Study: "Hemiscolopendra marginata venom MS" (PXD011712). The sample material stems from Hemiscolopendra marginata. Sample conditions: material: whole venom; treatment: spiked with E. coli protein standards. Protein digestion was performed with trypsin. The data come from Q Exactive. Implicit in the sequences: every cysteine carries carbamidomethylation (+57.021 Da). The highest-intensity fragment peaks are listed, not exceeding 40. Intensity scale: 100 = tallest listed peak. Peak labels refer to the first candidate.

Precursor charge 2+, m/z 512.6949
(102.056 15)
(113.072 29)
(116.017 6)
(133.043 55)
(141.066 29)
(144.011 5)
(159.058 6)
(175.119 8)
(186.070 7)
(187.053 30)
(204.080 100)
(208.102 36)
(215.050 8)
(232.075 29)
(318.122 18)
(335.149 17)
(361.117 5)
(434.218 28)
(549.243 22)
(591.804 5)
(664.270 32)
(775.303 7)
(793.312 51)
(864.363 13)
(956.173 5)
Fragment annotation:
ion	m/z
y1 +R	175.119
y2 +C	335.149
y3 +V	434.218
y4 +D	549.243
y5 +D	664.270
y6 +E	793.312
y7 +A	864.363
b2 +CA	232.075
b3 +E	361.117
y2-NH3	318.122
y6-H2O	775.303
a1	133.043
a2	204.080
Imm-E	102.056
What it could be:
- CAEDDVCR | 0.99
Formula: C37H61N13O17S2
Theoretical neutral mass: 1023.3750 Da
Error: +0.3 ppm
Explained intensity: 71%
Neutral mass: 1023.375 Da